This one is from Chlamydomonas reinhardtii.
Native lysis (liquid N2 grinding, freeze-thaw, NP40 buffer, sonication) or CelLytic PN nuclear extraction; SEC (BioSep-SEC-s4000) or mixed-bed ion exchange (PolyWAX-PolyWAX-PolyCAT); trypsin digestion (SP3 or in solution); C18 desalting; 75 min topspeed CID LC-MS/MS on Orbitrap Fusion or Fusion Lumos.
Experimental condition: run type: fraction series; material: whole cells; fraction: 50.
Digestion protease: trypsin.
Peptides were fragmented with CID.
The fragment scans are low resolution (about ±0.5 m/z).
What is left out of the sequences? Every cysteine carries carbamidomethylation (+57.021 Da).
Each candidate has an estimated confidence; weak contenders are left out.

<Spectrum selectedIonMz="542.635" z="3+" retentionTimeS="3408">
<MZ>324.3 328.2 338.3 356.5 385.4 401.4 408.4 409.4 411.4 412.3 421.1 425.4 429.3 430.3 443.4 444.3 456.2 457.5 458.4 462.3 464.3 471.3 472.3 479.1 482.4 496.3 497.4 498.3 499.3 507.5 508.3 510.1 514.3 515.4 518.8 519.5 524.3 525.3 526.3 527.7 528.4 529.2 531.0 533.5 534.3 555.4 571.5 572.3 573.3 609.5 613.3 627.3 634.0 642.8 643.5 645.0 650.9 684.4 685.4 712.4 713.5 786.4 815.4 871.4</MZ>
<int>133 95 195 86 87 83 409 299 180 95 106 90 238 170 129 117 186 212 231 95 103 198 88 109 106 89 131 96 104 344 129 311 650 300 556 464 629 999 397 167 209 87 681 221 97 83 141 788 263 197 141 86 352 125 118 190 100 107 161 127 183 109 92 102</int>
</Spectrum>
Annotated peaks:
324.3	b3-H2O+
338.3	y2+
385.4	b8++
429.3	b4+ or y7++
471.3	b10++
479.1	y8++
482.4	b5-H2O+
571.5	b6+
572.3	y4+
573.3	y4+ isotope
609.5	b12++
645.0	b13++
685.4	y5+
786.4	y6+
Possible sequences:
1. ELVSAAVVATLYAYR	high
Modified residues: none; Monoisotopic mass: 1624.8825 Da; Matched intensity: 21%; Bonds covered: 8 of 14; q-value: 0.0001; Protein: COP-II coat subunit (CHLRE_01g035850v5, A0A2K3E722); Location: 838-852; Precursor neutral mass: 1624.883 Da; Stretches of unproven order: E1-A6, Y14-R15